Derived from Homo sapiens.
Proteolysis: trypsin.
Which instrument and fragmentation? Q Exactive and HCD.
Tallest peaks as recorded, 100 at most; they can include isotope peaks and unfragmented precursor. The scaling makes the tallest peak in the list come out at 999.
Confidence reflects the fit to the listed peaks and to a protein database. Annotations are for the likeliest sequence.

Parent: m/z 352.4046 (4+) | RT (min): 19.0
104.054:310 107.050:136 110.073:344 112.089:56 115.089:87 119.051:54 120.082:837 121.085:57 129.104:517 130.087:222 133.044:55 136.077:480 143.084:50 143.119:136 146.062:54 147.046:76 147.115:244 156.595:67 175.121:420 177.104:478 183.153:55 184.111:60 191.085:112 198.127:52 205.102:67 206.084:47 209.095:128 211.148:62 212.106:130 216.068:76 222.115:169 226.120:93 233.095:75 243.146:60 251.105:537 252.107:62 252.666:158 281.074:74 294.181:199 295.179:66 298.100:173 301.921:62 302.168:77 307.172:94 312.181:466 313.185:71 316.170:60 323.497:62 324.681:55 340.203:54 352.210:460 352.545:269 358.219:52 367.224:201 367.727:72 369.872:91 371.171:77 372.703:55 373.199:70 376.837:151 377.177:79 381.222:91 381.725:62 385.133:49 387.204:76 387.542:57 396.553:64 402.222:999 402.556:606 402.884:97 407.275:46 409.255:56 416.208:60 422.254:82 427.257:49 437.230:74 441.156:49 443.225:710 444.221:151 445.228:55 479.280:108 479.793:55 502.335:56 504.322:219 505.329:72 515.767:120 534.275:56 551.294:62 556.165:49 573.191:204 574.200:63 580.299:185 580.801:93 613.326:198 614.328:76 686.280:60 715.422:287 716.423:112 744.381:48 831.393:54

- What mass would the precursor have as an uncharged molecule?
  1405.589 Da = 4 × (m/z − 1.00728).

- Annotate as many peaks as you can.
  175.121 (y1 +R), 312.181 (y2 +H), 156.595 (y2++), 443.225 (y3 +M), 222.115 (y3++), 613.326 (y5 +GI), 307.172 (y5++), 744.381 (y6 +M), 831.393 (y7 +S), 416.208 (y7++), 323.497 (y8+++ +H), 376.837 (y9+++ +C[Carbamidomethyl]), 251.105 (a2), 385.133 (int(C[Carbamidomethyl]HS)), 104.054 (M immonium), 110.073 (H immonium), 112.089 (R-NH3 immonium), 133.044 (C(cam) immonium), 136.077 (Y immonium), 252.107 (a2 iso1), 313.185 (y2 iso1), 614.328 (y5 iso1)

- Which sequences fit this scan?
  DYC[Carbamidomethyl]HSMGIMHR
ID confidence: 99%

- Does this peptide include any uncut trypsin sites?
  Missed sites: 0.

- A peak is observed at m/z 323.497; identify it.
  At m/z 323.497: y8+++, corresponding to the last 8 residues (HSMGIMHR), charge 3+.

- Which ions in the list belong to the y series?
  y1, y2, y3, y5, y6, y7, y8 and y9.